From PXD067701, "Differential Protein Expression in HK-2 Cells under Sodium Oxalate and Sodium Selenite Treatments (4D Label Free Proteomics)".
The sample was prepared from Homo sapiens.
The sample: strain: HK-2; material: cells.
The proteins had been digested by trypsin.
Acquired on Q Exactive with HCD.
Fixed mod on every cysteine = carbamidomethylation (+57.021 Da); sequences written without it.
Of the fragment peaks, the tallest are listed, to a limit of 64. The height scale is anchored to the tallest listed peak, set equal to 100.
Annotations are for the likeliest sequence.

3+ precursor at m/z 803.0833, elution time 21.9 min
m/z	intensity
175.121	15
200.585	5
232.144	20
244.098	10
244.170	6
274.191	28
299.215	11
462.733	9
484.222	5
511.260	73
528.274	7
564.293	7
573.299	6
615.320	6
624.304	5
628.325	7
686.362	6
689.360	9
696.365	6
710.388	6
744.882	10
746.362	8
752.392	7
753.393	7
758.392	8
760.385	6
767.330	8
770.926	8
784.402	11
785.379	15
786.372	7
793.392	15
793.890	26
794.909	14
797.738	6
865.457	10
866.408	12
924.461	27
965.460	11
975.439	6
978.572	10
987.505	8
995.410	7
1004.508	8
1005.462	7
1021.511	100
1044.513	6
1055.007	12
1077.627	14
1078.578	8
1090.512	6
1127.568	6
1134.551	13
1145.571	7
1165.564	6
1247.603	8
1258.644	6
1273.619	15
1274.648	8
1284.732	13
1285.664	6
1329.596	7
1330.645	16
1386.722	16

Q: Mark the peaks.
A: y1 +R = 175.121, y5 = 696.365, y7 +PM = 924.461, y7^2 = 462.733, y8 +P = 1021.511, y8^2 = 511.260, y13^2 = 784.402, y18^2 = 1055.007, y19^2 +A = 1090.512, y20^3 +V = 760.385, b3 +KVA = 299.215, b7 = 753.393, b9 +SF = 987.505, b10 +G = 1044.513, b11 +T = 1145.571, b11^2 = 573.299, b12 +Q = 1273.619, b13 +L = 1386.722, b11-18 = 1127.568, b11-18^2 = 564.293, b12-18^2 = 628.325

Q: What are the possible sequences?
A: KVAPQNDSFGTQLPPMHQQQR
Confidence in the match: very strong